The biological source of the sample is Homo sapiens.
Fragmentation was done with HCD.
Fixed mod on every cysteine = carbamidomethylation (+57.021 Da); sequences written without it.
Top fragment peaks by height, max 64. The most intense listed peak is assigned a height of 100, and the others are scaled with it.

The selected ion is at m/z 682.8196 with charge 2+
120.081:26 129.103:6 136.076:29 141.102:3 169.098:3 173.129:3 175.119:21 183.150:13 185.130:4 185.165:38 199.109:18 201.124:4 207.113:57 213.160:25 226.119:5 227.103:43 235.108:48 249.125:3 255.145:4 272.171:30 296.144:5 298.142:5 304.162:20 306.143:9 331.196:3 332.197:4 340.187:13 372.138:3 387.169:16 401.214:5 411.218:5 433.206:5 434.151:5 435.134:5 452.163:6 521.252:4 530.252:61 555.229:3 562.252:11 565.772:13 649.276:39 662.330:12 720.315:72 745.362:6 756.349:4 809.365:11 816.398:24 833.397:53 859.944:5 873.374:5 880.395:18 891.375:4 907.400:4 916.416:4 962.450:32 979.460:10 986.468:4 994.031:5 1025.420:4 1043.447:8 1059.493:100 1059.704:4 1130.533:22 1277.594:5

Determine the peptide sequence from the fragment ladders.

Precursor: m/z 682.8196; charge: 2+; neutral mass: 1363.625 Da.

y-ion series, C-terminus onward, starting at 19.018 (water plus a proton):
y1 175.119: +156.101 = R
y2 304.162: +129.043 = E
y3 433.206: +129.044 = E
y4 562.252: +129.046 = E
y5 649.276: +87.024 = S
y6 720.315: +71.039 = A
y7 833.397: +113.082 = L/I
y8 962.450: +129.053 = E
y9 1059.493: +97.043 = P
y10 1130.533: +71.040 = A
y11 1277.594: +147.061 = F
From the last y ion up to MH+: 87.04 = S

The b ladder begins at 1.007 (a proton) and is read from the N-terminus:
b2 235.108: +234.101 = possibly A + Y, or F + S, or H + P (order not shown)
b3 306.143: +71.035 = A

The assignment is SFAPEIASEEER, and calculation gives its mass as 1363.626 Da. Caveat: nothing in these steps tells L from I.

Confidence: 0.99
Ion assignments: immonium F at 120.081, int(AP-CO) at 141.102, int(AP) at 169.098, y1 at 175.119, int(IA) at 185.130, int(PE-CO) at 199.109, a2 at 207.113, int(PE) at 227.103, b2 at 235.108, int(APE) at 298.142, y2 at 304.162, b3 at 306.143, int(PEI) at 340.187, y3 at 433.206, y9-H2O²⁺ at 521.252, y9²⁺ at 530.252, y4 at 562.252, y10²⁺ at 565.772, y5 at 649.276, y6 at 720.315, y7 at 833.397, y8 at 962.450, y9 at 1059.493, y10 at 1130.533, y11 at 1277.594